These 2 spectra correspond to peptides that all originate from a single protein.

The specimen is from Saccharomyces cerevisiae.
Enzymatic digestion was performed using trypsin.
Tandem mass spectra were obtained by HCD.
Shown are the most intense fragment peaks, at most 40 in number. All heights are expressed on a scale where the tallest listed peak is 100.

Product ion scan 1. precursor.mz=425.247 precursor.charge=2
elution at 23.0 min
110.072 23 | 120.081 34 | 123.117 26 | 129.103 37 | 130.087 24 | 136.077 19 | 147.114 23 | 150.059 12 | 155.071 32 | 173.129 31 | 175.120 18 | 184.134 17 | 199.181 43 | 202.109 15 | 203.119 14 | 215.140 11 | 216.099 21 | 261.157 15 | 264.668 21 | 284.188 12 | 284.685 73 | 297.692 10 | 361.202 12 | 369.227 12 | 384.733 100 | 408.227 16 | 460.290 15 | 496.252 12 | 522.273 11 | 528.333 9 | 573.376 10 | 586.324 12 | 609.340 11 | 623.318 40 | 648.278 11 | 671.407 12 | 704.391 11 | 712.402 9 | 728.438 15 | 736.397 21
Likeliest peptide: ILTNFNK, very high, 99%
Fragment assignments:
120.081,imm(F)
129.103,y1-H2O+
130.087,y1-NH3+
147.114,y1+
199.181,a2+
261.157,y2+
408.227,y3+
522.273,y4+
623.318,y5+
736.397,y6+

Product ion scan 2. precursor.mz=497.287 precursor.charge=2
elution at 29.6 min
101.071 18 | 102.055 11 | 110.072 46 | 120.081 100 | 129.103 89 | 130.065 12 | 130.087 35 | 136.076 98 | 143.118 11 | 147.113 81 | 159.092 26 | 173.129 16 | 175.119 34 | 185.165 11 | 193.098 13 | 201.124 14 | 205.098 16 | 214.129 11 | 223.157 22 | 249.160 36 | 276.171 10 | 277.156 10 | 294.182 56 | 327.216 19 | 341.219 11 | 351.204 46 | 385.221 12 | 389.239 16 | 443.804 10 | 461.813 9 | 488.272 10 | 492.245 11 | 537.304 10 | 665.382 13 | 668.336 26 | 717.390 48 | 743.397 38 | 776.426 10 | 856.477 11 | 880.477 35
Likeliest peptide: LSQYIIEK, very high, 99%
Fragment assignments:
101.071,imm(Q)
102.055,imm(E)
129.103,y1-H2O+
130.087,y1-NH3+
136.076,imm(Y)
147.113,y1+
173.129,a2+
201.124,b2+
389.239,y3+
488.272,parent-H2O++
492.245,b4+
665.382,y5+
776.426,y6-NH3+
880.477,y7+

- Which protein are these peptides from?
  Sigma-like sequence protein 1, mitochondrial (SLS1, P42900).

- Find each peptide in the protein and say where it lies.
  LSQYIIEK (149-156), ILTNFNK (198-204).

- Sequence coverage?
  The peptides include 15 of the 643 residues of the protein (2%).